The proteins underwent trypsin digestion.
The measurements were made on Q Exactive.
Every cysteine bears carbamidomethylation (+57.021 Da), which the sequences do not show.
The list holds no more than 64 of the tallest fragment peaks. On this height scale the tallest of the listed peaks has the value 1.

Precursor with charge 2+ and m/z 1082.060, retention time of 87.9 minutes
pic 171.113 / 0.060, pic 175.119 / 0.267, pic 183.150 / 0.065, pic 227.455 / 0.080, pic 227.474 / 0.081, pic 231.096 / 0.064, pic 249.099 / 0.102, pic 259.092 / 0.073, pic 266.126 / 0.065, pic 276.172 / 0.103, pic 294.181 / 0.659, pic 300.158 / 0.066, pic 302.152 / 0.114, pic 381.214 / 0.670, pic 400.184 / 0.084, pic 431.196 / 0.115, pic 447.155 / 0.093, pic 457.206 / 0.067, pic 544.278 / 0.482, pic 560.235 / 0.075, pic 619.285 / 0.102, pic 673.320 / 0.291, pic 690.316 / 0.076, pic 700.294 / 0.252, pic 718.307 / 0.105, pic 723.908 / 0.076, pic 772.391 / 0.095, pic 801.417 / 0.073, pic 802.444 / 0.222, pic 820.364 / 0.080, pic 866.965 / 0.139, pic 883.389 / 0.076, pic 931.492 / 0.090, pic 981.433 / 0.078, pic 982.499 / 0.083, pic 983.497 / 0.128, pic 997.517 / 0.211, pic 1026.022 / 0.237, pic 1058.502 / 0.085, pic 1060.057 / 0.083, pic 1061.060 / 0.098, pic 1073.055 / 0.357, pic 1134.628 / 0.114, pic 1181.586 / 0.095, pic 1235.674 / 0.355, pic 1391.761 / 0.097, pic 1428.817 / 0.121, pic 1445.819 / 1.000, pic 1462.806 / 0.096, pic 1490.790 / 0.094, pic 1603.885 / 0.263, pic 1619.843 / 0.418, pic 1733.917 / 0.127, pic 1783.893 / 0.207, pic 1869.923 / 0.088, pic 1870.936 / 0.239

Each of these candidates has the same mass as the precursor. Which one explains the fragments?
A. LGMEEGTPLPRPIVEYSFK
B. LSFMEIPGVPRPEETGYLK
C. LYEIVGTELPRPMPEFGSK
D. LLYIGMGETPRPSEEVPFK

The answer is A. Looking at matched b and y ions, we get 20 for A, 0 for B, 0 for C and 2 for D.

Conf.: high
Labelled peaks: b(2) at 171.113, internal EE-CO at 231.096, internal EE at 259.092, y(2)-H2O at 276.172, y(2) at 294.181, b(3) at 302.152, y(3) at 381.214, b(4) at 431.196, internal GMEE at 447.155, y(4) at 544.278, b(5) at 560.235, y(5) at 673.320, a(7) at 690.316, b(7)-H2O at 700.294, b(7) at 718.307, y(6) at 772.391, b(15)-H2O++ at 801.417, y(14)++ at 802.444, y(15)++ at 866.965, y(16)++ at 931.492, parent-H2O++ at 1073.055, b(11) at 1181.586, y(10) at 1235.674, y(12) at 1445.819, a(14) at 1462.806, b(14) at 1490.790, y(14) at 1603.885, b(15) at 1619.843, b(17) at 1869.923